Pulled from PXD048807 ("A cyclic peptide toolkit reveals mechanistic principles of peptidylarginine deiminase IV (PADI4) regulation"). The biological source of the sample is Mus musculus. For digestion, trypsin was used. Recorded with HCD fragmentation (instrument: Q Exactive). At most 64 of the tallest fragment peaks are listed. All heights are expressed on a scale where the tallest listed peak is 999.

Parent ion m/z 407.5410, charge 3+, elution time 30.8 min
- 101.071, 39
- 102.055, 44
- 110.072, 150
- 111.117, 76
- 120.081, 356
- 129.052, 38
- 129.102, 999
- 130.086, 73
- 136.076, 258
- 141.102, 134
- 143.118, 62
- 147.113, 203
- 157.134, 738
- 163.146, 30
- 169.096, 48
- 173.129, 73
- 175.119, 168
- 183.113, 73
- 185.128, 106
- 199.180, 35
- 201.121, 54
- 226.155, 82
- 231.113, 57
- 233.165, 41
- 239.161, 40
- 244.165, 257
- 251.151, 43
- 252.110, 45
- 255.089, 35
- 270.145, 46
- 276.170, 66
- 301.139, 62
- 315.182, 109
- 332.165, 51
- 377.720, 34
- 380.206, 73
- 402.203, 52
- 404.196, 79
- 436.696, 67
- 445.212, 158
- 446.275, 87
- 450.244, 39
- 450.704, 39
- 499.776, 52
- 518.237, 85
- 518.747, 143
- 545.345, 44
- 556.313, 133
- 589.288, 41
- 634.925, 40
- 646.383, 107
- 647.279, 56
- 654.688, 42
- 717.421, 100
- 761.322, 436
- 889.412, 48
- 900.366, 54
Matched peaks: 147.113 is y1 | 244.165 is y2 | 404.196 is y3 | 518.237 is y4 | 647.279 is y5 | 761.322 is y6 | 889.412 is y7 | 445.212 is y7(2+) | 518.747 is y8(2+) | 185.128 is b2 | 129.102 is y1-H2O | 130.086 is y1-NH3 | 226.155 is y2-H2O | 436.696 is y7-NH3(2+) | 157.134 is a2 | 276.170 is internal FK | 102.055 is imm. E | 120.081 is imm. F
Possible identities:
1. ALFKNENC[Carbamidomethyl]PK | confident, 99%
Molecular formula: C53H85N15O16S; Calculated monoisotopic mass: 1219.6019 Da; Precursor mass error: -0.6 ppm; Cleavages seen: 8 of 9; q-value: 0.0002; Protein match: La-related protein 4 (Larp4, Q8BWW4); Organism: Mus musculus; Neutral mass: 1219.601 Da